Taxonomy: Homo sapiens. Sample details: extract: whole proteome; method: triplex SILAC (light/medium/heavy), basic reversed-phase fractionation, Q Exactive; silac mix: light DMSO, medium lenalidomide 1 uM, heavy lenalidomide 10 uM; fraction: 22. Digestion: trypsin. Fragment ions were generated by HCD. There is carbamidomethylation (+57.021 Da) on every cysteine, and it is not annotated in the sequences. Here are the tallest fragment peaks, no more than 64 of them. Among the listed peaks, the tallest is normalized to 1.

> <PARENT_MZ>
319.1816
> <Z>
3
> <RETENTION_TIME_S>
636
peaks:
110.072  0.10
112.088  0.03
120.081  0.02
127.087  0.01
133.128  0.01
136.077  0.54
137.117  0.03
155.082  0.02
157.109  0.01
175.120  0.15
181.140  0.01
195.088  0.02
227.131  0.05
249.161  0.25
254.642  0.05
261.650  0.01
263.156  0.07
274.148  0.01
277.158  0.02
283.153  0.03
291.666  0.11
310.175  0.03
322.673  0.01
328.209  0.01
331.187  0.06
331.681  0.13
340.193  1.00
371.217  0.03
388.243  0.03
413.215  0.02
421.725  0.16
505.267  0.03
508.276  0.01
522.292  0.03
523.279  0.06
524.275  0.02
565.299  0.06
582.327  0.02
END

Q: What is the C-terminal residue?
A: Arginine [R].

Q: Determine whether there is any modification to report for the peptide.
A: None.

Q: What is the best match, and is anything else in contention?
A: IYPGHGRR
Est. probability: 99%
Could also be: none found

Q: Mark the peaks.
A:
- Imm-H, 110.07
- Imm-R-NH3, 112.09
- internal PG-CO, 127.09
- Imm-Y, 136.08
- internal PG, 155.08
- y1-H2O, 157.11
- y1, 175.12
- internal GH, 195.09
- y6(3+), 227.13
- a2, 249.16
- y4-NH3(2+), 254.64
- y4(2+), 263.16
- b2, 277.16
- y5-NH3(2+), 283.15
- y5(2+), 291.67
- y6-NH3(2+), 331.68
- y6(2+), 340.19
- y3-NH3, 371.22
- y3, 388.24
- y7(2+), 421.73
- internal PGHGR, 505.27
- y4-NH3, 508.28
- y5-NH3, 565.30
- y5, 582.33